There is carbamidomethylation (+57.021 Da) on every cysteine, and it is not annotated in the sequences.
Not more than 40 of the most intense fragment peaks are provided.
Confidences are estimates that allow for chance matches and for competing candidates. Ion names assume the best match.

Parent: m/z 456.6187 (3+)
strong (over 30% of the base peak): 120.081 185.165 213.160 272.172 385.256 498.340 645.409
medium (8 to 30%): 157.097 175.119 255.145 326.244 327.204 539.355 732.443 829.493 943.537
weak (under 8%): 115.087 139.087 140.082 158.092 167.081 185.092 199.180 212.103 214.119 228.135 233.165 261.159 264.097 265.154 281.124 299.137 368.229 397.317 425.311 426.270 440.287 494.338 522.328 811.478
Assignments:
- 120.081: immonium F
- 157.097: internal PS-CO
- 158.092: y1-NH3
- 167.081: internal PS-H2O
- 175.119: y1
- 185.092: internal PS
- 185.165: a2
- 212.103: internal NP
- 213.160: b2
- 214.119: internal VN
- 233.165: internal FL-CO
- 255.145: y2-NH3
- 261.159: internal FL
- 272.172: y2
- 281.124: internal NPS-H2O
- 299.137: internal NPS
- 326.244: b3
- 327.204: internal LVN
- 368.229: y3-NH3
- 385.256: y3
- 397.317: a4
- 425.311: b4
- 426.270: internal VLVN
- 498.340: y4
- 522.328: b5-NH3
- 539.355: b5
- 645.409: y5
- 732.443: y6
- 811.478: y7-H2O
- 829.493: y7
- 943.537: y8
Best hit: LVLVNPSFLLPR
Probability correct: 0.99
Chemical formula: C66H110N16O15
Theoretical neutral mass: 1366.8337 Da
Error: +0.4 ppm
Explained intensity: 95%
Bonds covered: 10 of 11
Precursor neutral mass: 1366.834 Da
Order not fixed by the main ion series: L1-V2

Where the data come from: Sample source (organism): Homo sapiens. The sample: material: cell line; strain: JHOS4. Digested with trypsin. Acquired with HCD fragmentation.